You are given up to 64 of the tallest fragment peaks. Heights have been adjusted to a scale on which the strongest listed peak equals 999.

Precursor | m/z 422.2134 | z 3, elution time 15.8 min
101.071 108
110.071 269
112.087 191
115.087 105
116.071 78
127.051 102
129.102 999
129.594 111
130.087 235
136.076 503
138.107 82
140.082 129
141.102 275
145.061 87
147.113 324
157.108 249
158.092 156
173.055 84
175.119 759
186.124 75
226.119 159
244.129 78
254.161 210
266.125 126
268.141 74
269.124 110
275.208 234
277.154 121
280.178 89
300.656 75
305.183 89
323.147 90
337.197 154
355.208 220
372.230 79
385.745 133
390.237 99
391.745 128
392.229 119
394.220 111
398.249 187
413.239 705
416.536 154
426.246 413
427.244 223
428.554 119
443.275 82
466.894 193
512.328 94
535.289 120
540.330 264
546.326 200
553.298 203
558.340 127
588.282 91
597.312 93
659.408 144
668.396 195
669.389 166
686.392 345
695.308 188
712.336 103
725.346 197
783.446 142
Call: RPTANGDYDKK, near certain
Modifications: none; Elemental formula: C53H85N17O19; Mass error: -1.9 ppm; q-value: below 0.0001
Interpreted peaks: immonium R-NH3 = 112.087, y1-H2O = 129.102, y2-NH3 2+ = 129.594, y1-NH3 = 130.087, immonium Y = 136.076, y2 2+ = 138.107, y1 = 147.113, b2 = 254.161, y2 = 275.208, y4 2+ = 277.154, b3-H2O = 337.197, b3 = 355.208, y3 = 390.237, a4 = 398.249, p-NH3 3+ = 416.536, b4 = 426.246, y4-H2O = 535.289, y4 = 553.298, b6 = 597.312, b7-NH3 = 695.308, b7 = 712.336, y6 = 725.346

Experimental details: The biological material was derived from Mus musculus. Proteins were digested with trypsin.